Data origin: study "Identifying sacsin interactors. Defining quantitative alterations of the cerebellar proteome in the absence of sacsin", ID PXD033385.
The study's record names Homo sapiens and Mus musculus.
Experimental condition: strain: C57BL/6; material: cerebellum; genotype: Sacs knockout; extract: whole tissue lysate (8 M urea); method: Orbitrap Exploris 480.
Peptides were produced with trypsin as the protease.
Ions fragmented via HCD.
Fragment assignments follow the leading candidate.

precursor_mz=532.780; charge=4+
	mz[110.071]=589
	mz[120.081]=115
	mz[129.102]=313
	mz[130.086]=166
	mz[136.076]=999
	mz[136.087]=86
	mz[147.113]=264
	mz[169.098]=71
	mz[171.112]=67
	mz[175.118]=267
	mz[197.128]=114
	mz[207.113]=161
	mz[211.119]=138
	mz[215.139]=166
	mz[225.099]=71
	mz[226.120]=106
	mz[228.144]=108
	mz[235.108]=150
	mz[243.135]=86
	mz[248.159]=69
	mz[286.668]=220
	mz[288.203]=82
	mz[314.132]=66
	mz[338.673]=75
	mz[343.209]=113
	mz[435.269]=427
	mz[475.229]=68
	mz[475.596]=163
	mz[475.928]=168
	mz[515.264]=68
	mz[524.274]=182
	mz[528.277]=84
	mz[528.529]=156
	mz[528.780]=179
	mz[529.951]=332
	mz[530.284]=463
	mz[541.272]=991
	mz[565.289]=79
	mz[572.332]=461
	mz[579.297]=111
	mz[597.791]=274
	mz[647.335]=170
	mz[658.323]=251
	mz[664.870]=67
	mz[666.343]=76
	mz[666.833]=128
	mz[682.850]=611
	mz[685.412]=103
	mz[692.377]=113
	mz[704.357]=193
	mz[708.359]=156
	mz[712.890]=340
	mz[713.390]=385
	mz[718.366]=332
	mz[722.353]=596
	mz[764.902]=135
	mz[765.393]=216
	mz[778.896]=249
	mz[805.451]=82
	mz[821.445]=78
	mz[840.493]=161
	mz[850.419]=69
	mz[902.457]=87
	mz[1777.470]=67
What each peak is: y1 at 175.118, y2 at 288.203, y3 at 435.269, y4 at 572.332, y4++ at 286.668, y5 at 685.412, y5++ at 343.209, y11++ at 712.890, y11+++ at 475.596, y12+++ at 529.951, y14++ at 902.457, b2 at 228.144, b5 at 541.272, b11++ at 658.323, b12++ at 722.353, b13++ at 778.896, b14+++ at 565.289, b2-NH3 at 211.119, p-H2O++++ at 528.277, p-NH3++++ at 528.529, int(PTD) at 314.132, immonium H at 110.071, immonium F at 120.081, immonium Y at 136.076, y11+++ 13C at 475.928, p-NH3++++ 13C at 528.780, y12+++ 13C at 530.284, y11++ 13C at 713.390
Best match: ARPTDYPTREQQLHFIR (99%)
Elemental formula: C94H146N30O27; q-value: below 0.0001; Protein: Choline/ethanolamine kinase (Chkb, O55229); Protein positions: 298-314; Measured neutral mass: 2127.091 Da; Order taken from the database: A1-R2, T4-D5, P7-Q11